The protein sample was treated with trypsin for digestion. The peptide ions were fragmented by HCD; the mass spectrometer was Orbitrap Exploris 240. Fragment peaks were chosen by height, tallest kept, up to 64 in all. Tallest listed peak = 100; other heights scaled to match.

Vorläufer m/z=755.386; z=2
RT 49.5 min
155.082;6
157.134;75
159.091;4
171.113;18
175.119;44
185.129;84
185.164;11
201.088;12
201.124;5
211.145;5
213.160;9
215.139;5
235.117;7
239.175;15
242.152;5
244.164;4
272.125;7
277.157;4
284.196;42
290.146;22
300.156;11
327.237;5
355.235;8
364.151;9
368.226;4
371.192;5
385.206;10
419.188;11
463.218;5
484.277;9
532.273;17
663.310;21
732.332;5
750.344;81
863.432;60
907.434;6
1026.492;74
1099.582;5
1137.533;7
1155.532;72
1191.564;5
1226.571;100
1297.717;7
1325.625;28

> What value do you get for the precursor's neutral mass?
Neutral mass = 2 × (m/z − 1.00728) = 1508.757 Da.

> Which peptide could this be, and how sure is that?
ALVAEYLSMLEDR [99%]

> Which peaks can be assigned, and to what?
157.134 [a2], 171.113 [internal VA], 175.119 [y1], 185.129 [b2], 185.164 [internal LV-CO], 201.088 [internal AE], 201.124 [internal LS], 213.160 [internal LV], 277.157 [internal YL], 284.196 [b3], 290.146 [y2], 300.156 [internal VAE], 327.237 [a4], 355.235 [b4], 364.151 [internal AEY], 419.188 [y3], 463.218 [internal VAEY], 484.277 [b5], 532.273 [y4], 663.310 [y5], 732.332 [y6-H2O], 750.344 [y6], 863.432 [y7], 1026.492 [y8], 1137.533 [y9-H2O], 1155.532 [y9], 1226.571 [y10]

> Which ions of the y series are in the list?
y1, y2, y3, y4, y5, y6, y7, y8, y9 and y10.

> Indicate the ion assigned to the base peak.
The peak at m/z 1226.571 belongs to y10, i.e. the last 10 residues (AEYLSMLEDR), charge 1+.

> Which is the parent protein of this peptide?
Dedicator of cytokinesis protein 7 (DOCK7, Q96N67), residues 1716 to 1728.

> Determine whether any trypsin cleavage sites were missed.
There are none.